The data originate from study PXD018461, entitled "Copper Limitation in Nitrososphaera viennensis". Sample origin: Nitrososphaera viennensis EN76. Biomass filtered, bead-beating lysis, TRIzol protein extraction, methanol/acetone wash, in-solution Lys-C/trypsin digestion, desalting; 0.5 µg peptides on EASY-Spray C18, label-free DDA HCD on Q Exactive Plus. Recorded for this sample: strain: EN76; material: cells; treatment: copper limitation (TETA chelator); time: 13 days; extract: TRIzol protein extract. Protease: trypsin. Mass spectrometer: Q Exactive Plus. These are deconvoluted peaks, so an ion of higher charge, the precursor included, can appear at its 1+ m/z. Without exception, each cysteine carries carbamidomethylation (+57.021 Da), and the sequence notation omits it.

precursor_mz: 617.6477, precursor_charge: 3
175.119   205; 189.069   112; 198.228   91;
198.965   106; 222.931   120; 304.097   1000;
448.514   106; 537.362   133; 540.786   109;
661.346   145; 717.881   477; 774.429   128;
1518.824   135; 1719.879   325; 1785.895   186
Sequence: MGDILELYLDDRLER
Assignment confidence: 0.90
Theoretical neutral mass: 1849.9244 Da | Precursor mass error: -1.7 ppm | Explained intensity: 71% | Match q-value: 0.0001 | Residues whose order the peaks leave open: E6-E14
Ions assigned:
| m/z | ion |
|---|---|
| 175.119 | y1 |
| 189.069 | b2 |
| 304.097 | b3 |
| 661.346 | y10^2 |
| 717.881 | y11^2 |
| 774.429 | y12^2 |
| 1719.879 | y14 |